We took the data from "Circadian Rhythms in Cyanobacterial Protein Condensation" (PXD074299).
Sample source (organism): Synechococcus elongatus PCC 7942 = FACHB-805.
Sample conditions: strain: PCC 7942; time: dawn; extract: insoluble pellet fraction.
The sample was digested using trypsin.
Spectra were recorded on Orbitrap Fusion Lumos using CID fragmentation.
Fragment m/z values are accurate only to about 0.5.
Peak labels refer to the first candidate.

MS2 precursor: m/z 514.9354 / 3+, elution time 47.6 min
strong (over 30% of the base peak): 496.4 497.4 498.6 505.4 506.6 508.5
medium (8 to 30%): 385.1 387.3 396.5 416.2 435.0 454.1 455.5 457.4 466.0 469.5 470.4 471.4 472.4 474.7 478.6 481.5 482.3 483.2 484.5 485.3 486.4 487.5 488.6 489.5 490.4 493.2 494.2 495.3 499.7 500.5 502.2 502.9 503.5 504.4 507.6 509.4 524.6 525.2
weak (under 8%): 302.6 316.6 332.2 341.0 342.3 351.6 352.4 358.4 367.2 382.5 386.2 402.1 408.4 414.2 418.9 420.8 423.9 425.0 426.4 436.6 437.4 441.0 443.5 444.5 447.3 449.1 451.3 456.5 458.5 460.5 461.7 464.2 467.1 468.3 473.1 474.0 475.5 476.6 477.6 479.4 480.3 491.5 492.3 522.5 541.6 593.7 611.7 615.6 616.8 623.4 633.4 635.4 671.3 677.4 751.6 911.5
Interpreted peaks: b3 495.3, y8^2 525.2, y4 522.5, y6 751.6, y7 911.5
Sequence: (+229.16)-AGHHC(+57.02)TQPLHR
Estimated probability: 85%
Other candidates: none of these [15%]
PTMs: a TMT 6/10/11-plex tag on the N-terminus and carbamidomethylation on C5; Formula: C62[13C]4H104N23[15N]O17S; Theoretical neutral mass: 1541.7837 Da; Precursor error: +0.5 ppm; Cleavages seen: 4 of 10; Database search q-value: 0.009; Protein's organism: Synechococcus elongatus